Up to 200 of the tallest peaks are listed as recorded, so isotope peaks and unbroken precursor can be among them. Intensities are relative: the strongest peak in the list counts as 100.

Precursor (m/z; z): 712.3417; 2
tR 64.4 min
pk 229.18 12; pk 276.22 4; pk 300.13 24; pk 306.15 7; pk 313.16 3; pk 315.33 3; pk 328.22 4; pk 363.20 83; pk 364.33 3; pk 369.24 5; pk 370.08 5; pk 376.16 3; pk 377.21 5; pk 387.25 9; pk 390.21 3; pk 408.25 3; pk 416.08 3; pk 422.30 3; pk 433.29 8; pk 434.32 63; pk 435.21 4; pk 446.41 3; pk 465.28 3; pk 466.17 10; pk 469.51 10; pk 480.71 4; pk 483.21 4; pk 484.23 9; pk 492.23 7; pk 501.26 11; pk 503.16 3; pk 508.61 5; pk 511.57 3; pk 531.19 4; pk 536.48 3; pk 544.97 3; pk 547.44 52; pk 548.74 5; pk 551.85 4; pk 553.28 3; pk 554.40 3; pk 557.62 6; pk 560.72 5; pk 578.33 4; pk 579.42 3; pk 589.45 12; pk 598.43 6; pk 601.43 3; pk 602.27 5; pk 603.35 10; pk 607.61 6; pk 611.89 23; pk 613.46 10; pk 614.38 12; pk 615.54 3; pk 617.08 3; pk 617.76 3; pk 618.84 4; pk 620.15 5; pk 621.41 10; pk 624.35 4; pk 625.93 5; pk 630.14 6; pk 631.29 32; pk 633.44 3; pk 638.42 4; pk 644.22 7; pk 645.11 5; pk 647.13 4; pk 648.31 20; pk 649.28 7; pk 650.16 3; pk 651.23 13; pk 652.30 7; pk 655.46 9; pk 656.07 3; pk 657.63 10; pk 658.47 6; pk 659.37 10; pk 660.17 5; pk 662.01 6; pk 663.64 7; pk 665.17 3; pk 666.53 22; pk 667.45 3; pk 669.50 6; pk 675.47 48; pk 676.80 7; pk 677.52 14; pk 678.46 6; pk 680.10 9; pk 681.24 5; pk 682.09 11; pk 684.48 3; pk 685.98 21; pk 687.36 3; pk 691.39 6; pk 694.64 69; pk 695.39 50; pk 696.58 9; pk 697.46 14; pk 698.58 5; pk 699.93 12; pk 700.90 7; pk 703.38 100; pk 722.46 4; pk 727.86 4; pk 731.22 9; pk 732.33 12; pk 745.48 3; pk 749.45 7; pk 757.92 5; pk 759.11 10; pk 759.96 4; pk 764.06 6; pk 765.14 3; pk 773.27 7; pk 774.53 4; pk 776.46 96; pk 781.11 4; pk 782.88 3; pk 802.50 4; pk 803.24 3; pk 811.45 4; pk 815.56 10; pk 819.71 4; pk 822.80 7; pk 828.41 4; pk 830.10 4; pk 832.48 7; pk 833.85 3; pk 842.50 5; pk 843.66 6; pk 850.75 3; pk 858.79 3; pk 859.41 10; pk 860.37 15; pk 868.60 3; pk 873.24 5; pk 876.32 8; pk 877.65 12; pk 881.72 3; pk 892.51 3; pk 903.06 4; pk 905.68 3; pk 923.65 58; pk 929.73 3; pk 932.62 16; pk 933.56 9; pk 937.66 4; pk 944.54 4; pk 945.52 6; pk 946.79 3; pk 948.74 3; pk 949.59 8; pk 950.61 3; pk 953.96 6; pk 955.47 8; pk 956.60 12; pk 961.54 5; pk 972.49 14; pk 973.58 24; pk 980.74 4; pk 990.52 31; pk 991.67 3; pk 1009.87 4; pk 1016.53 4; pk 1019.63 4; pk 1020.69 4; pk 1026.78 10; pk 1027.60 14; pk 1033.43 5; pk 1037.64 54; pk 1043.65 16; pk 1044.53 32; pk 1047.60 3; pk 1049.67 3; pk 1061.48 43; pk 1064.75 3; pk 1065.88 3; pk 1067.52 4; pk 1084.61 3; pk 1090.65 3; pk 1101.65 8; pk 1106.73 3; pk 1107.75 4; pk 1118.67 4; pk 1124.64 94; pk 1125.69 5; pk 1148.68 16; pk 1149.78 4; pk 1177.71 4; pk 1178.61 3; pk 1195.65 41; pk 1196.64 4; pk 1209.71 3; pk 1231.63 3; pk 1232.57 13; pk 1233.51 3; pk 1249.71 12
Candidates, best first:
1. (+57.02)-GNASNFTQLAGMR	more likely than not
Observed mass: 1422.669 Da
Explained peaks: 229.18 = b2 | 300.13 = b3 | 306.15 = y2 | 363.20 = y3 | 364.33 = y3 isotope | 369.24 = b4-H2O | 387.25 = b4 | 434.32 = y4 | 435.21 = y4 isotope | 483.21 = b5-H2O | 484.23 = b5-NH3 | 501.26 = b5 | 547.44 = y5 | 631.29 = b6-NH3 | 648.31 = b6 | 649.28 = b6 isotope | 655.46 = y12++ | 675.47 = y6 | 703.38 = p-H2O++ | 732.33 = b7-NH3 | 749.45 = b7 | 776.46 = y7 | 859.41 = b8-H2O | 860.37 = b8-NH3 | 923.65 = y8 | 972.49 = b9-H2O | 973.58 = b9-NH3 | 990.52 = b9 | 991.67 = b9 isotope | 1037.64 = y9 | 1044.53 = b10-NH3 | 1061.48 = b10 | 1118.67 = b11 | 1124.64 = y10 | 1125.69 = y10 isotope | 1195.65 = y11 | 1196.64 = y11 isotope | 1231.63 = b12-H2O | 1232.57 = b12-NH3 | 1233.51 = b12-NH3 isotope | 1249.71 = b12

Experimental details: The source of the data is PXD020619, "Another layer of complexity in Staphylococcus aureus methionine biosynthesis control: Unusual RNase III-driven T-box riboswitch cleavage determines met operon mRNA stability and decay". The biological source of the sample is Staphylococcus aureus subsp. aureus str. Newman. Sample details: strain: Newman; material: cells; medium: chemically defined medium without methionine; treatment: methionine addition after methionine deprivation; dose: 10 mM methionine; time: 60 min after methionine addition; method: Orbitrap Elite, label-free. The proteins were cleaved with trypsin. Fragment ions were generated by CID. Low-resolution MS/MS; allow 0.5 m/z on fragment masses.